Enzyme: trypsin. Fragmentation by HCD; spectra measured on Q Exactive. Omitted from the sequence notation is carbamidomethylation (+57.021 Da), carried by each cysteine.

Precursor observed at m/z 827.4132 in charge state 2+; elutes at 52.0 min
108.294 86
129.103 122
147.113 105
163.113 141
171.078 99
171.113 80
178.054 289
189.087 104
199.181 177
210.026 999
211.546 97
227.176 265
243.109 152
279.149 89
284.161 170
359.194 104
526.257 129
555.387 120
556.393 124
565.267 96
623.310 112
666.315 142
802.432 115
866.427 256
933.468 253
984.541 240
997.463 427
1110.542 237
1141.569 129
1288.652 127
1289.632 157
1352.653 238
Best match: STIGGQIMSLTGM[+15.9949]VDK (secure)
Molecular formula: C68H120N18O25S2
Monoisotopic mass: 1652.8113 Da
Precursor mass error: +0.3 ppm
Intensity explained: 48%
Cleavages seen: 9 of 15
Residues the ladder does not order: S1-T2, G5-Q6, S9-L10, G12-D15
Identified fragments: 147.113 y1, 565.267 y5, 666.315 y6, 866.427 y8, 997.463 y9, 1110.542 y10, 1352.653 y13, 189.087 b2, 359.194 b4, 129.103 y1-H2O, 802.432 y8-CH4SO, 933.468 y9-CH4SO, 1288.652 y13-CH4SO, 171.078 b2-H2O, 284.161 b3-H2O, 526.257 b6-H2O, 243.109 internal GGQ